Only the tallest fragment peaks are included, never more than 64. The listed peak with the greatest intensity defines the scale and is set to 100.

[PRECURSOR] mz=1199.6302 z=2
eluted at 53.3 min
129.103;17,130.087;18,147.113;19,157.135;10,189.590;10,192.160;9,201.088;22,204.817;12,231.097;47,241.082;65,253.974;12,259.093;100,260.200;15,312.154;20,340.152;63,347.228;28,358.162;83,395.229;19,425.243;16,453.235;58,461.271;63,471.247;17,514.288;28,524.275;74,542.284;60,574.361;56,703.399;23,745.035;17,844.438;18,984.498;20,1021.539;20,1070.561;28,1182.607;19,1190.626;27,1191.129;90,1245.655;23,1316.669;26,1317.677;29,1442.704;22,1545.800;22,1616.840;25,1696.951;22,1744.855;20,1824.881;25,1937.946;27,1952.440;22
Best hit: EEVLALQAEVAQREEELNSLK
How sure: confident, 99%
Not ruled out: none in contention
Modifications: none
Theoretical neutral mass: 2397.2387 Da
Mass error: +3.0 ppm
Organism: Homo sapiens
Precursor neutral mass: 2397.246 Da
Order not shown by the fragments: L6-V10, Q12-E15
Peak assignments:
129.10  y1-H2O
130.09  y1-NH3
147.11  y1
201.09  internal AE
231.10  a2
241.08  b2-H2O
259.09  b2
260.20  y2
340.15  b3-H2O
347.23  y3
358.16  b3
453.24  b4-H2O
461.27  y4
471.25  b4
514.29  a5
524.28  b5-H2O
542.28  b5
574.36  y5
703.40  y6
1190.63  prec-H2O++
1191.13  prec-NH3++
1245.66  y10
1316.67  y11
1317.68  y11 isotope
1824.88  b16
1937.95  b17

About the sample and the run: The sample under study is from Homo sapiens. The sample was digested using trypsin. Dissociation method: HCD.